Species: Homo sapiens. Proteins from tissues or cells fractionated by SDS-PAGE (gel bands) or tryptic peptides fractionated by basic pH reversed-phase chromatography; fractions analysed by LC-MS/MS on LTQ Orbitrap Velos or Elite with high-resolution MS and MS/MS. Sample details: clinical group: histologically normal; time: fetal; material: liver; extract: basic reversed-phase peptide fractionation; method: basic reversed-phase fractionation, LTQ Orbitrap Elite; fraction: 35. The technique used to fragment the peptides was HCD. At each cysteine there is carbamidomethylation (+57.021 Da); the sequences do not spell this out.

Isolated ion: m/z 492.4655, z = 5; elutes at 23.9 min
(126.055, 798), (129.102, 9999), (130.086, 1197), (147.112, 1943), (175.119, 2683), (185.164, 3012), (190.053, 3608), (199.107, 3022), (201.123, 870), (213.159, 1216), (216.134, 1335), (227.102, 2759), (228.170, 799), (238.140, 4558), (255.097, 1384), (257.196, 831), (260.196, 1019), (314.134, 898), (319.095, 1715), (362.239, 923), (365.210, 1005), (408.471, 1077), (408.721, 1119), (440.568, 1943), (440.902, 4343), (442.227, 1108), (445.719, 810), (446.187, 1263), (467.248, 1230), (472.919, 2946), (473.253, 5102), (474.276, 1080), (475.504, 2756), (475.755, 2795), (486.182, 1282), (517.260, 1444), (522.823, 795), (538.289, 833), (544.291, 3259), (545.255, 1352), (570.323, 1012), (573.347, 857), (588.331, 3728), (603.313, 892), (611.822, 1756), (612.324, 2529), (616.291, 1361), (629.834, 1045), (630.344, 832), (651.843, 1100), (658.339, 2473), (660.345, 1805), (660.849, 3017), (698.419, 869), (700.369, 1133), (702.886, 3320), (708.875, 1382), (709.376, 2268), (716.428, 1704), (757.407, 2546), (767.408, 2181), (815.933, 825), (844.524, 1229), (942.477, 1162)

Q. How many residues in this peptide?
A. The peptide has 23 residues.

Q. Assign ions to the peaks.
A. 147.112 -> y1+ +K | 362.239 -> y3+ +SK | 588.331 -> y5+ +PE | 716.428 -> y6+ +K | 844.524 -> y7+ +K | 522.823 -> y9++ +TV | 573.347 -> y10++ +T | 702.886 -> y13++ +SGD | 767.408 -> y14++ +E | 815.933 -> y15++ +P | 544.291 -> y15+++ | 213.159 -> b2+ +VL | 658.339 -> b6+ | 757.407 -> b7+ +V | 129.102 -> y1-H2O+ | 130.086 -> y1-NH3+ | 257.196 -> y2-H2O+ | 570.323 -> y5-H2O+ | 698.419 -> y6-H2O+ | 185.164 -> a2+ | 630.344 -> a6+ | 314.134 -> internal PES | 442.227 -> internal KPES | 446.187 -> internal SKDD | 486.182 -> internal PESGD

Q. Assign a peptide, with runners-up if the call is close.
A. VLSKDDVAPESGDTTVKKPESKK (0.99)

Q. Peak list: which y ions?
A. y1, y3, y5, y6, y7, y9, y10, y13, y14 and y15.